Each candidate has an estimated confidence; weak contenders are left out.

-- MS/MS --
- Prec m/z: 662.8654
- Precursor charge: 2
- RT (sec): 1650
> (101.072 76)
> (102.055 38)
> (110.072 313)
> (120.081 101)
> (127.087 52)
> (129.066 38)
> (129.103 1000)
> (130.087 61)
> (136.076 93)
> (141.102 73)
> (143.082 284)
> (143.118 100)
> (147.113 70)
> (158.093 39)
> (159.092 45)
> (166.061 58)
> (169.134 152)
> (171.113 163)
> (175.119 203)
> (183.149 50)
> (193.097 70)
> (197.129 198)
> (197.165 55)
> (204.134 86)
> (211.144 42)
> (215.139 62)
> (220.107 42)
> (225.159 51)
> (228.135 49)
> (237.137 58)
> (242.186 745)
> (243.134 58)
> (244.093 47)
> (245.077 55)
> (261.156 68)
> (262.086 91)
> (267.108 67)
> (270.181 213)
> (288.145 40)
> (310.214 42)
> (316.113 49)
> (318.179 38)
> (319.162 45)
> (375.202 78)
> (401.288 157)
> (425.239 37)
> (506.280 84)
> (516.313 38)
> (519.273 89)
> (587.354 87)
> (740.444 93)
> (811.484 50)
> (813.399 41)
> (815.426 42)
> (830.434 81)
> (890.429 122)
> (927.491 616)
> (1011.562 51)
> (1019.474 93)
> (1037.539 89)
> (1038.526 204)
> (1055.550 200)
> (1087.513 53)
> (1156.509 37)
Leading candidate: [Carbamidomethyl]-VIQPNEADLIR
Match confidence: moderate
Precursor neutral mass: 1323.716 Da
Peak annotations:
  175.119 y1 +R
  401.288 y3 +LI
  516.313 y4 +D
  587.354 y5 +A
  830.434 y7 +NE
  927.491 y8 +P
  1055.550 y9 +Q
  270.181 b2 +[Carbamidomethyl]-VI
  158.093 y1-NH3
  1038.526 y9-NH3
  519.273 y9-H2O 2+
  129.103 a1
  242.186 a2
  244.093 internal-NE
  316.113 internal-EAD
  101.072 immonium Q
  102.055 immonium E

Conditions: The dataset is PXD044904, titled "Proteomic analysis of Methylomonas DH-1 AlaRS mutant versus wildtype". The sample comes from Methylomonas sp. Sample details: strain: DH-1; material: cells; medium: nitrate mineral salts medium with 20% methane. Cleavage enzyme: trypsin. Acquired on Q Exactive Plus with HCD.